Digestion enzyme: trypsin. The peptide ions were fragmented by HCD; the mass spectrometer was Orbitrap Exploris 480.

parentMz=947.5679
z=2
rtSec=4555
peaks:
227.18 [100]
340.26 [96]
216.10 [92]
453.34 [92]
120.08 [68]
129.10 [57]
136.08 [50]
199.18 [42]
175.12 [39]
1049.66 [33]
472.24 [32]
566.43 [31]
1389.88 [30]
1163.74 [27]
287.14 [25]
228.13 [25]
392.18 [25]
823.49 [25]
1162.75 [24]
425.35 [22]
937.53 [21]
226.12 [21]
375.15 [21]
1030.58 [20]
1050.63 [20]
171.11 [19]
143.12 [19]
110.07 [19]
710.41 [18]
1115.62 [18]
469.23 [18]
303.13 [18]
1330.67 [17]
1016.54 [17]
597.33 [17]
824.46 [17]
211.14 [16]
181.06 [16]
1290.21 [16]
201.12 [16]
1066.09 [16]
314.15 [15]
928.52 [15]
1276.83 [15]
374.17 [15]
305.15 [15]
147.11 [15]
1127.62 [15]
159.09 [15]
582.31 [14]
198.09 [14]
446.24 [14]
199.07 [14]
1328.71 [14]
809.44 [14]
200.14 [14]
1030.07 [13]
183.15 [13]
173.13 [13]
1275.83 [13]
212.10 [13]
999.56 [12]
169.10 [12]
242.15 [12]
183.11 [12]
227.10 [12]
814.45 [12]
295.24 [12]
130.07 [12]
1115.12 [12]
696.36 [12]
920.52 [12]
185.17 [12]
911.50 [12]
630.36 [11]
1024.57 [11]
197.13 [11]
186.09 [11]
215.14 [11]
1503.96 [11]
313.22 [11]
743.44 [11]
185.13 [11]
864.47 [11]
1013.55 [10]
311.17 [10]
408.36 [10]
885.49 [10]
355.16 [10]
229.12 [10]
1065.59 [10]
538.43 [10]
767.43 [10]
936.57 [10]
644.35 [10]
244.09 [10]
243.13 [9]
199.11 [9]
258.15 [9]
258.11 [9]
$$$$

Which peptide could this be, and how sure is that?
LLILLKPEEILGGISQSA, probability 0.99

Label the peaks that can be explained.
199.18 a2, 227.18 b2, 228.13 int(LGG), 258.15 int(GIS), 287.14 y3-H2O, 303.13 int(SQS), 305.15 y3, 340.26 b3, 374.17 y4-H2O, 375.15 y4-NH3, 392.18 y4, 425.35 a4, 453.34 b4, 469.23 int(PEEI), 538.43 a5, 566.43 b5, 582.31 int(PEEIL), 1049.66 b9, 1162.75 b10, 1275.83 b11, 1276.83 b11 M+1, 1328.71 y13, 1389.88 b13

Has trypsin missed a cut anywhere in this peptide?
None.

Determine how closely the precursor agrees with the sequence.
Theoretical m/z = 947.5666, thus error = +1.4 ppm.